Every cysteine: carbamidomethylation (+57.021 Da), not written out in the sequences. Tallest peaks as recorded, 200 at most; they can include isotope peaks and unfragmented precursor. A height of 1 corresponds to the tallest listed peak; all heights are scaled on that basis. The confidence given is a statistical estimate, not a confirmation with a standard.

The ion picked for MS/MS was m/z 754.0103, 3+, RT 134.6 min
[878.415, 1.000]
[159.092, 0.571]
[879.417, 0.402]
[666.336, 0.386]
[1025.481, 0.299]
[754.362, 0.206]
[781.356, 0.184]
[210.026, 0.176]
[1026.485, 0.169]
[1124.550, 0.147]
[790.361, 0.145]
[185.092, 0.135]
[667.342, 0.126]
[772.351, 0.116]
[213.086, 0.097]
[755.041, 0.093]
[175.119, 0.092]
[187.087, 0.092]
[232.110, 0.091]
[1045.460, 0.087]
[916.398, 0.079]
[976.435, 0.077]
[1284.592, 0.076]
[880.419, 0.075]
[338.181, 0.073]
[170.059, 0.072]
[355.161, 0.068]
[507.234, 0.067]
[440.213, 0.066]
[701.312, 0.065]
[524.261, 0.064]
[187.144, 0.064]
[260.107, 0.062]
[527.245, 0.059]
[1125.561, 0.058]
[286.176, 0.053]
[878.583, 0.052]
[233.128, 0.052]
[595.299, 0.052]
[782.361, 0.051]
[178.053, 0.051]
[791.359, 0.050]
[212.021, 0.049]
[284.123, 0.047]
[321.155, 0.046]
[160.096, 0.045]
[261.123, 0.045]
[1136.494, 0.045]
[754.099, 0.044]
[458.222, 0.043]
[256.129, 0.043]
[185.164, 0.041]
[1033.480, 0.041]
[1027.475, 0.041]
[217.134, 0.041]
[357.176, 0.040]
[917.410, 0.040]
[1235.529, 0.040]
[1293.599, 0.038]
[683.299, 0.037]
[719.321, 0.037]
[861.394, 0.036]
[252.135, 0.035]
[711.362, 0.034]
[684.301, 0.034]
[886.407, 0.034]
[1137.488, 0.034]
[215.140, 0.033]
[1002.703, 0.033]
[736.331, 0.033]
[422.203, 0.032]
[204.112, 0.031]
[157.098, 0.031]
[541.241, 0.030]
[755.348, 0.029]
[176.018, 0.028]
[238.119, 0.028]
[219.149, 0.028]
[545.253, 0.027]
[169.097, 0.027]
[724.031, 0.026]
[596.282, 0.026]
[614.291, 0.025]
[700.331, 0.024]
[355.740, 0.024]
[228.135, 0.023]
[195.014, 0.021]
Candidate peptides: {"SPATTSSSAWCVFPDAAWYR": "99%"}
Modified residues: only the fixed ones; Mass error: +1.6 ppm; Matched intensity: 72%; Bonds covered: 17 of 19; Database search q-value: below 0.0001; Protein's organism: Leishmania tarentolae; Precursor neutral mass: 2259.009 Da; Residues the ladder does not order: S1-P2
Ion assignments: 175.119 (y1), 338.181 (y2), 524.261 (y3), 595.299 (y4), 666.336 (y5), 781.356 (y6), 878.415 (y7), 1025.481 (y8), 1124.550 (y9), 1284.592 (y10), 185.092 (b2), 256.129 (b3), 357.176 (b4), 458.222 (b5), 545.253 (b6), 719.321 (b8), 790.361 (b9), 976.435 (b10), 1235.529 (b12), 321.155 (y2-NH3), 507.234 (y3-NH3), 861.394 (y7-NH3), 238.119 (b3-H2O), 440.213 (b5-H2O), 527.245 (b6-H2O), 701.312 (b8-H2O), 772.351 (b9-H2O), 157.098 (a2), 228.135 (a3), 169.097 (int. PA), 213.086 (int. PD), 232.110 (int. CV-CO), 260.107 (int. CV), 284.123 (int. PDA), 355.161 (int. PDAA), 541.241 (int. PDAAW), 159.092 (Imm-W), 160.096 (Imm-W isotope), 667.342 (y5 isotope), 782.361 (y6 isotope), 791.359 (b9 isotope), 879.417 (y7 isotope), 880.419 (y7 2nd isotope), 1026.485 (y8 isotope), 1125.561 (y9 isotope)

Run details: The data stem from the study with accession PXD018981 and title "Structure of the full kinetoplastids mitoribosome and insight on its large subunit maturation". The study's record names Leishmania tarentolae and Trypanosoma cruzi cruzi. Proteins were cut into peptides with trypsin. Run on Q Exactive.